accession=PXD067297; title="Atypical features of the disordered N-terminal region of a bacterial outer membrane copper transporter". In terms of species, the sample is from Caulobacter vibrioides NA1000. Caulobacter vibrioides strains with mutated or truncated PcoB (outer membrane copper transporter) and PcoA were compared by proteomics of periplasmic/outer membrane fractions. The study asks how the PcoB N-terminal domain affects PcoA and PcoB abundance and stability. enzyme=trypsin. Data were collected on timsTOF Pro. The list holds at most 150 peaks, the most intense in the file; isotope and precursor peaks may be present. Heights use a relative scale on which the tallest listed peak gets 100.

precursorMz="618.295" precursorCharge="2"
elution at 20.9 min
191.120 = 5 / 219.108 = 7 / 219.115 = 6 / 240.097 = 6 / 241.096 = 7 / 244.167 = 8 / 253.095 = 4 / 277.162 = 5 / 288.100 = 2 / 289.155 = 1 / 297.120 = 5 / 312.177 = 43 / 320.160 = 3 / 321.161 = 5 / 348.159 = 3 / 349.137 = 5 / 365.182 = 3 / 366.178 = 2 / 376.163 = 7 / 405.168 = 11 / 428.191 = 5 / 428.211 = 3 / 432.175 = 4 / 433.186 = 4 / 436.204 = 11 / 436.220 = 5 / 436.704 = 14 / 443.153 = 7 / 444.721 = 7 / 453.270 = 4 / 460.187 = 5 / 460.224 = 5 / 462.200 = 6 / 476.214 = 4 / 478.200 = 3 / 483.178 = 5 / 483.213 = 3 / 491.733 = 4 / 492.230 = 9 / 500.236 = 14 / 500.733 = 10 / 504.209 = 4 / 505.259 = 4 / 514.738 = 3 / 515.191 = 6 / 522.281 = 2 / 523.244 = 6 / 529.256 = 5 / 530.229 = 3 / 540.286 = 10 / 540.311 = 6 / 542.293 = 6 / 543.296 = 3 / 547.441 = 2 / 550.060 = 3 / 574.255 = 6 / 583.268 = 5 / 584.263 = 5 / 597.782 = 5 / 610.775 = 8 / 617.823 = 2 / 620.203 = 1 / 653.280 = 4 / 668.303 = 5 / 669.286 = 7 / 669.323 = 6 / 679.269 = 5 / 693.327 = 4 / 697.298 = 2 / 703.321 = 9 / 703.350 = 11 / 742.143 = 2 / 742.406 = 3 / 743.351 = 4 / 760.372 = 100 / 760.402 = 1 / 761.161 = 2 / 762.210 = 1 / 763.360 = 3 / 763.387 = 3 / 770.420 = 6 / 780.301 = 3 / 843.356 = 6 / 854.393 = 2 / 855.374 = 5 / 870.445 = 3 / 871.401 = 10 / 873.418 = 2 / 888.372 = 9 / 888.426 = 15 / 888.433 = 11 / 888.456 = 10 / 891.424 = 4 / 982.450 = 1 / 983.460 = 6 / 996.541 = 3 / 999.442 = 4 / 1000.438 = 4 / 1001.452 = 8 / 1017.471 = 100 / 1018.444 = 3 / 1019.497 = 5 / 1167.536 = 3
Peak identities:
  312.177 y_2 +HR
  540.286 y_4 +LD
  703.350 y_5 +Y
  760.372 y_6 +G
  888.433 y_7 +Q
  444.721 y_7++
  1017.471 y_8 +E
  219.115 b_2 +AF
  348.159 b_3 +E
  476.214 b_4 +Q
  522.281 y_4-H2O
  743.351 y_6-NH3
  871.401 y_7-NH3
  436.204 y_7-NH3++
  500.236 y_8-H2O++
  574.255 y_9-NH3++
  679.269 b_6-NH3
  191.120 a_2
  320.160 a_3
  253.095 internal DH
  366.178 internal LDH
  462.200 internal FEQG
  500.733 y_8-H2O++ isotope
Best candidate: AFEQGYLDHR
Est. probability: 99%
PTMs: none | Calculated mass: 1234.5731 Da | Intensity explained: 50% | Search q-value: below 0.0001 | Protein's organism: Caulobacter vibrioides | Residues whose order the peaks leave open: A1-F2, L7-D8, H9-R10